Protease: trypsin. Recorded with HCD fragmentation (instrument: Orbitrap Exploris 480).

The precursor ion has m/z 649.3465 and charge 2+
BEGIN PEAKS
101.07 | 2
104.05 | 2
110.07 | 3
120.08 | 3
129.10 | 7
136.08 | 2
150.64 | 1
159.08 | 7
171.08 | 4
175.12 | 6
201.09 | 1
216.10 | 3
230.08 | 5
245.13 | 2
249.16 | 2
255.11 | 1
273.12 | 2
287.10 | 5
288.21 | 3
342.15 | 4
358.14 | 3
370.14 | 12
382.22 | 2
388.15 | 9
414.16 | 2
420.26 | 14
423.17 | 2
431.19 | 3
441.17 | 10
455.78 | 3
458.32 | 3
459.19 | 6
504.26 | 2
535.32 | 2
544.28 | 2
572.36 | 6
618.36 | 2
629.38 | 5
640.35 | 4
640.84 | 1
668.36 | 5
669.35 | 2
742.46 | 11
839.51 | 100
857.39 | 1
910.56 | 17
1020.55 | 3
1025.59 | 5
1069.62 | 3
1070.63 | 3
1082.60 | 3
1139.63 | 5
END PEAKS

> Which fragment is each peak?
159.08 = b2 | 175.12 = y1 | 216.10 = b3 | 230.08 = GGD internal | 245.13 = a4 | 255.11 = b4-H2O | 273.12 = b4 | 287.10 = GGGD internal | 288.21 = y2 | 370.14 = b5-H2O | 388.15 = b5 | 420.26 = y8++ | 431.19 = a6 | 441.17 = b6-H2O | 455.78 = y9++ | 458.32 = y4 | 459.19 = b6 | 572.36 = y5 | 640.35 = prec-H2O++ | 640.84 = prec-NH3++ | 742.46 = y7 | 839.51 = y8 | 910.56 = y9 | 1025.59 = y10 | 1082.60 = y11 | 1139.63 = y12

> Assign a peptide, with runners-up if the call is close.
TGGGDAPGLNAVIR
Estimated probability: 99%

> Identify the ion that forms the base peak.
For m/z 839.51, the assignment is y8: the last 8 residues (PGLNAVIR), charge 1+.